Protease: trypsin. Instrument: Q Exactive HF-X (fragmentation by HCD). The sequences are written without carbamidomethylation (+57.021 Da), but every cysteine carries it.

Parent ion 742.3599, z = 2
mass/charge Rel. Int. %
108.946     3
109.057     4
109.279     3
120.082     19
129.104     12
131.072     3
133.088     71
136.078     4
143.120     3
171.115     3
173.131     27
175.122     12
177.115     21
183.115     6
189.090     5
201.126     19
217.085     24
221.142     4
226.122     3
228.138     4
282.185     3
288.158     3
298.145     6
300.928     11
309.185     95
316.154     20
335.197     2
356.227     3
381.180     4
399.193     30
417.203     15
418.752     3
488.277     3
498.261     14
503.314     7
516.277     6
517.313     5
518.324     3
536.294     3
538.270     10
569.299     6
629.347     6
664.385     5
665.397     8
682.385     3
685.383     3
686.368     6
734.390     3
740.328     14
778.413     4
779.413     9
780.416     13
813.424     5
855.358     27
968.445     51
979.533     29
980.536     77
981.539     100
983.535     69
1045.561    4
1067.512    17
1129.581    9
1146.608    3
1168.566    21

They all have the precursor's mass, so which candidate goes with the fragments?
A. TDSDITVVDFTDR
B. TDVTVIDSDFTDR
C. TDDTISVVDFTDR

Answer: B

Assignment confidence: very high, 99%
Assignments:
imm(F)	120.082
y1	175.122
a2	189.090
b2	217.085
a3	288.158
b3-H2O	298.145
b3	316.154
b4-H2O	399.193
b4	417.203
a5	488.277
b5-H2O	498.261
b5	516.277
y4	538.270
y6	740.328
y7	855.358
y8	968.445
y9	1067.512
y10	1168.566